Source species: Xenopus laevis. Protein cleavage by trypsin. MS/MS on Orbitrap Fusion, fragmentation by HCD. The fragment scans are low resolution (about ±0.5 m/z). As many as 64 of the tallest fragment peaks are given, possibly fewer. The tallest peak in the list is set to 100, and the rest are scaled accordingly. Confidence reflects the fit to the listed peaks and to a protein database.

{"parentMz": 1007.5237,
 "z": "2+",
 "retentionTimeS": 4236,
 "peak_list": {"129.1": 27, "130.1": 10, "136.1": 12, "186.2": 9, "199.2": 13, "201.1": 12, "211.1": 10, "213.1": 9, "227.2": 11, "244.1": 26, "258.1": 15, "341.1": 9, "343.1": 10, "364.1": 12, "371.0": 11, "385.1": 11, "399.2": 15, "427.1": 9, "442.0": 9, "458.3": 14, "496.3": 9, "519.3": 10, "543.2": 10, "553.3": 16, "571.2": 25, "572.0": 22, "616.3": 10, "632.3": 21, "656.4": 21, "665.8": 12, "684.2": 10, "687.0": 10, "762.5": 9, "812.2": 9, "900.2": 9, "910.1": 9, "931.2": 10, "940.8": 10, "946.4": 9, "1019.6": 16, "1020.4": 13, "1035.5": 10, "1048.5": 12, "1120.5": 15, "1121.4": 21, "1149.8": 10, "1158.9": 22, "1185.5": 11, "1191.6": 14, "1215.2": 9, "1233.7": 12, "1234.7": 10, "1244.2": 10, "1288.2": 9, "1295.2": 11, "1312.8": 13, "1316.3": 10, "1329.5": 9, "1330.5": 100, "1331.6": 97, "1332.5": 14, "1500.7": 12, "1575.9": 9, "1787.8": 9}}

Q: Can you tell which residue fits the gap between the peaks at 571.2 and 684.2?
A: The difference is 113.0, which corresponds to leucine or isoleucine (L/I), residue mass 113.1.

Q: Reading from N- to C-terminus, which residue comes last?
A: Residue: lysine (K).

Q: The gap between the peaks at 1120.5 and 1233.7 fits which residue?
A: The gap amounts to 113.2; the matching residue is leucine or isoleucine (L/I) at residue mass 113.1.

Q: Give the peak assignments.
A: y1-H2O at 129.1; a2 at 199.2; y2-NH3 at 201.1; b2 at 227.2; a4 at 399.2; b4 at 427.1; b5-H2O at 496.3; y5 at 519.3; a6 at 543.2; b6-H2O at 553.3; b6 at 571.2; y6 at 632.3; a7 at 656.4; y13 2+ at 665.8; b7 at 684.2; y10 at 1019.6; y10 M+1 at 1020.4; y11 at 1120.5; y12 at 1233.7; y12 M+1 at 1234.7; y13 at 1330.5; y13 M+1 at 1331.6; y15 at 1500.7; y18 at 1787.8

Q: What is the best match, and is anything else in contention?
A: ILAESGLPITSANDLDDAAK (confident, 99%)

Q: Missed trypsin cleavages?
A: No.

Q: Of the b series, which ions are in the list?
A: b2, b4, b6 and b7.

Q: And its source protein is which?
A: Succinate--CoA ligase [GDP-forming] subunit beta, mitochondrial (suclg2.L, Q2VPG9), residues 403 to 422.